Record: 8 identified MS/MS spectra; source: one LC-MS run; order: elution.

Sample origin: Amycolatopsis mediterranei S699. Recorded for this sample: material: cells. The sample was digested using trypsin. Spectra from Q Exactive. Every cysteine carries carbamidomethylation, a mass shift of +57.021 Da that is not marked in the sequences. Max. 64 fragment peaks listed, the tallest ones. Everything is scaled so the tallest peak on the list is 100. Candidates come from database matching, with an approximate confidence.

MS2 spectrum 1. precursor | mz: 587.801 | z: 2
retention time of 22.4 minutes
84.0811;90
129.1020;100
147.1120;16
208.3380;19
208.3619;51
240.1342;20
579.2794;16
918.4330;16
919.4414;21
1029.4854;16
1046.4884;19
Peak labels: 147.1120 is y1 +K | 918.4330 is y8 | 1046.4884 is y9 +Q | 129.1020 is y1-18 | 1029.4854 is y9-17 | 240.1342 is b2-17 | 579.2794 is prec-17^2+ | 84.0811 is immonium K-17
Top candidate: KQELAEEAEK, probability 90%
Explained intensity: 76%; Protein match: DNA repair ATPase (RAM_12125, A0A9R0NUP5); Residues: 158-167; Residues the ladder does not order: E3-E9

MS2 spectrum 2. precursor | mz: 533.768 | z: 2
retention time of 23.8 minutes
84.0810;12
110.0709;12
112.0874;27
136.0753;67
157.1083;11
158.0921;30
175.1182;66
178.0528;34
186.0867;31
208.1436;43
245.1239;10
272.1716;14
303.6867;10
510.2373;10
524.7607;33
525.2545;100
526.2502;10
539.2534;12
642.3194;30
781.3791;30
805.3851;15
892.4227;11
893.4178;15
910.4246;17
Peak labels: 175.1182 is y1 +R | 539.2534 is y4 +NYS | 781.3791 is y6 +LE | 910.4246 is y7 +E | 642.3194 is b5 | 805.3851 is b6 +Y | 892.4227 is b7 +S | 157.1083 is y1-18 | 158.0921 is y1-17 | 245.1239 is y2-17 | 893.4178 is y7-17 | 524.7607 is prec-18^2+ | 525.2545 is prec-17^2+ | 112.0874 is immonium R-17 | 136.0753 is immonium Y
Top candidate: RELENYSR, probability 99%
Explained intensity: 73%; Protein match: Threonine--tRNA ligase (thrS, A0A9R0UAJ9); Residues: 283-290; Residues the ladder does not order: L3-E4

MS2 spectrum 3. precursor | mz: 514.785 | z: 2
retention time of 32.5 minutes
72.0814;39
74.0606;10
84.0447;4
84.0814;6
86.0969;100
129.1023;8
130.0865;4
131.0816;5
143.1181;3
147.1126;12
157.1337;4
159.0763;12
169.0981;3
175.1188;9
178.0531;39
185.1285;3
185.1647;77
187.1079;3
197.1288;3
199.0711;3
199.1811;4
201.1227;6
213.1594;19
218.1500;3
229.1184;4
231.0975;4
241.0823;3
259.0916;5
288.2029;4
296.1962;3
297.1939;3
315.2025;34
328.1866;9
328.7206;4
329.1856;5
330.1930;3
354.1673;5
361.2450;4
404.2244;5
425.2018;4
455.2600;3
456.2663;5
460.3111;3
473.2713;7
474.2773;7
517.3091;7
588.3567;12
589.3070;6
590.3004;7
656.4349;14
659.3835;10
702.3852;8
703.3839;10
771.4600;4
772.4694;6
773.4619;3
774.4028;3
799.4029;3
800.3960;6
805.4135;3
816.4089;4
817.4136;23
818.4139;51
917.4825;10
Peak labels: 147.1126 is y1 +K | 218.1500 is y2 +A | 315.2025 is y3 +P | 473.2713 is y5 +GT | 816.4089 is y8 +DLD | 213.1594 is b2 +LV | 328.1866 is b3 +D | 129.1023 is y1-18 | 130.0865 is y1-17 | 201.1227 is y2-17 | 297.1939 is y3-18 | 455.2600 is y5-18 | 185.1647 is a2 | 131.0816 is internal-GT-28 | 159.0763 is internal-GT | 169.0981 is internal-PA | 229.1184 is internal-DL | 72.0814 is immonium V | 74.0606 is immonium T | 84.0814 is immonium K-17 | 86.0969 is immonium L/I
Top candidate: LVDLDGTPAK, probability 99%
Explained intensity: 53%; Protein match: Enolase (eno, A0A9R0UDF2); Residues: 94-103; Residues the ladder does not order: L1-V2, L4-D5, G6-T7
Apparently also in the isolation window: EELAAITQR (2+, m/z 515.78): 175.1188 is y1 | 259.0916 is b2 | 404.2244 is y3 | 517.3091 is y4 | 659.3835 is y6 | 772.4694 is y7

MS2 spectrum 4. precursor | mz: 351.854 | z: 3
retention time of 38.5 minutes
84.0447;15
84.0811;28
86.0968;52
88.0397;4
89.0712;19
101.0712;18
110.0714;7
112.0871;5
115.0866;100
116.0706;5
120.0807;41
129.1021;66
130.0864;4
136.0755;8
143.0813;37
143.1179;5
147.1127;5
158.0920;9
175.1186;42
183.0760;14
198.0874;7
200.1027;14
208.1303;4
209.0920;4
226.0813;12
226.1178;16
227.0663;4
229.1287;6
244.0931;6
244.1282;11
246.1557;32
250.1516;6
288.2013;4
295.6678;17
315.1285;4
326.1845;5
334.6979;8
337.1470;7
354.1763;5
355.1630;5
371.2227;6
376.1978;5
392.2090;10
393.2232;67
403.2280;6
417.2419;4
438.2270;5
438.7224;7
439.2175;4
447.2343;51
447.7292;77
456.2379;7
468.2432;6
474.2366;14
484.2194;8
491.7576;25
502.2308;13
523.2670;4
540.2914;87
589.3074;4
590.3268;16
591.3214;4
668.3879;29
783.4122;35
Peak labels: 175.1186 is y1 +R | 246.1557 is y2 +A | 393.2232 is y3 +F | 540.2914 is y4 +F | 668.3879 is y5 +K | 334.6979 is y5^2+ | 783.4122 is y6 +D | 392.2090 is y6^2+ | 456.2379 is y7^2+ +Q | 491.7576 is y8^2+ +A | 143.0813 is b2 +AA | 158.0920 is y1-17 | 229.1287 is y2-17 | 376.1978 is y3-17 | 523.2670 is y4-17 | 326.1845 is y5-17^2+ | 447.2343 is y7-18^2+ | 447.7292 is y7-17^2+ | 115.0866 is a2 | 200.1027 is internal-AQ | 244.0931 is internal-QD | 244.1282 is internal-DK | 315.1285 is internal-AQD | 84.0447 is immonium Q-17 | 84.0811 is immonium K-17 | 88.0397 is immonium D | 101.0712 is immonium Q | 112.0871 is immonium R-17 | 120.0807 is immonium F
Top candidate: AAQDKFFAR, probability 99%
Explained intensity: 68%; Protein match: DNA repair ATPase (RAM_12125, A0A9R0NUP5); Residues: 286-294; Residues the ladder does not order: none

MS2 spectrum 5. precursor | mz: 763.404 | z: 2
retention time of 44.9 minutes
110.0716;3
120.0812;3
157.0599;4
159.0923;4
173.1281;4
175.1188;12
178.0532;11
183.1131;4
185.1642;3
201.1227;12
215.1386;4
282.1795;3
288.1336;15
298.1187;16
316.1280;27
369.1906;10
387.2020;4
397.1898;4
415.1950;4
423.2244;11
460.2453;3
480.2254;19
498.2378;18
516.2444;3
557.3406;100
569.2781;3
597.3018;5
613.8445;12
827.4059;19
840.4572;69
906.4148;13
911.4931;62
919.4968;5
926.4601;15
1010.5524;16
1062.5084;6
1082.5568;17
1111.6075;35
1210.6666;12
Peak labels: 175.1188 is y1 +R | 557.3406 is y5 | 840.4572 is y8 +PAD | 911.4931 is y9 +A | 1010.5524 is y10 +V | 1111.6075 is y11 +T | 1210.6666 is y12 +V | 316.1280 is b2 +EW | 415.1950 is b3 +V | 516.2444 is b4 +T | 298.1187 is b2-18 | 397.1898 is b3-18 | 498.2378 is b4-18 | 597.3018 is b5-18 | 288.1336 is a2 | 387.2020 is a3 | 173.1281 is internal-VT-28 | 183.1131 is internal-VT-18 | 201.1227 is internal-VT | 215.1386 is internal-TL | 159.0923 is immonium W
Top candidate: EWVTVAPADPATLR, probability 99%
Explained intensity: 73%; Protein match: ESX secretion-associated protein EspG (RAM_44890, A0A9R0UE16); Residues: 244-257; Residues the ladder does not order: E1-W2, P7-D9, P10-L13

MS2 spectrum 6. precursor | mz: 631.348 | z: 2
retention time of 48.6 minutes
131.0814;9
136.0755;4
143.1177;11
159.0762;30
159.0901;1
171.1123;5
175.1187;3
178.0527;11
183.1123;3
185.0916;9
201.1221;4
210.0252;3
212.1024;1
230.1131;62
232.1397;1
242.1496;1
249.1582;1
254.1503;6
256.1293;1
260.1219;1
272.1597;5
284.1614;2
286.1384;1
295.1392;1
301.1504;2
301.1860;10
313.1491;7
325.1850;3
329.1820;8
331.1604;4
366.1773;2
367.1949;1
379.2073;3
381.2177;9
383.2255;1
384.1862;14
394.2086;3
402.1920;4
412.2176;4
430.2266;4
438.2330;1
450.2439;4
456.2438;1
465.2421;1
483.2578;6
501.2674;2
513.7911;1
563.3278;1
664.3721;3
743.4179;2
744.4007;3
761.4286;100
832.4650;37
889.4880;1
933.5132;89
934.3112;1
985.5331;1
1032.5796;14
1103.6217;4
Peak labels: 175.1187 is y1 +R | 232.1397 is y2 +G | 379.2073 is y3 +F | 450.2439 is y4 +A | 563.3278 is y5 +L | 664.3721 is y6 +T | 761.4286 is y7 +P | 381.2177 is y7^2+ | 832.4650 is y8 +A | 933.5132 is y9 +T | 1032.5796 is y10 +V | 1103.6217 is y11 +A | 159.0762 is b2 +SA | 230.1131 is b3 +A | 329.1820 is b4 +V | 430.2266 is b5 +T | 501.2674 is b6 +A | 743.4179 is y7-18 | 744.4007 is y7-17 | 212.1024 is b3-18 | 412.2176 is b5-18 | 483.2578 is b6-18 | 131.0814 is a2 | 301.1860 is a4 | 143.1177 is internal-AV-28 | 171.1123 is internal-AV | 183.1123 is internal-VT-18 | 201.1221 is internal-VT | 242.1496 is internal-AAV | 254.1503 is internal-AVT-18 | 272.1597 is internal-AVT | 383.2255 is internal-APTL
Top candidate: SAAVTAPTLAFGR, probability 99%
Explained intensity: 84%; Protein match: PTS system, fructose-specific IIA component (RAM_22915, A0A9R0U9V6); Residues: 70-82; Residues the ladder does not order: S1-A2

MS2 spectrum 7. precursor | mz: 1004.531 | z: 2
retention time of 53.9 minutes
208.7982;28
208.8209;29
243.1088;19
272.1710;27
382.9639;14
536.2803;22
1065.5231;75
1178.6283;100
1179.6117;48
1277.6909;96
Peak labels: 272.1710 is y2 +PR | 536.2803 is y4 +YT | 1065.5231 is y9 | 1178.6283 is y10 +L | 1277.6909 is y11 +V | 243.1088 is b3 +ANG
Top candidate: ANGIDFLVLTNNSIYTPR, probability 90%
Explained intensity: 74%; Protein match: NagD protein (RAM_43675, A0A9R0P6E5); Residues: 35-52; Residues the ladder does not order: A1-G3, I4-L7, T10-I14, Y15-T16, P17-R18

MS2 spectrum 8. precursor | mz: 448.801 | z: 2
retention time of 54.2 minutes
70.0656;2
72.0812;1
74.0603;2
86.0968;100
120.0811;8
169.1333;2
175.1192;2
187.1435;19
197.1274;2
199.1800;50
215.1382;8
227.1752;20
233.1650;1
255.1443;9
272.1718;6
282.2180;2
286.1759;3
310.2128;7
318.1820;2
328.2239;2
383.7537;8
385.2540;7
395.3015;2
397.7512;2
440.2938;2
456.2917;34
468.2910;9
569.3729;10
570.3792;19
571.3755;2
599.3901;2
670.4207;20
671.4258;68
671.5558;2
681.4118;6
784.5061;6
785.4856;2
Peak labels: 175.1192 is y1 +R | 272.1718 is y2 +P | 385.2540 is y3 +L | 456.2917 is y4 +A | 569.3729 is y5 +I | 670.4207 is y6 +T | 227.1752 is b2 +LL | 328.2239 is b3 +T | 255.1443 is y2-17 | 310.2128 is b3-18 | 199.1800 is a2 | 440.2938 is prec-17^2+ | 187.1435 is internal-LT-28 | 197.1274 is internal-LT-18 | 215.1382 is internal-LT | 286.1759 is internal-TIA | 70.0656 is immonium P | 74.0603 is immonium T | 86.0968 is immonium L/I
Top candidate: LLTIALPR, probability 99%
Explained intensity: 68%; Protein match: Large ribosomal subunit protein uL5 (rplE, A0A9R0NRD2); Residues: 110-117; Residues the ladder does not order: none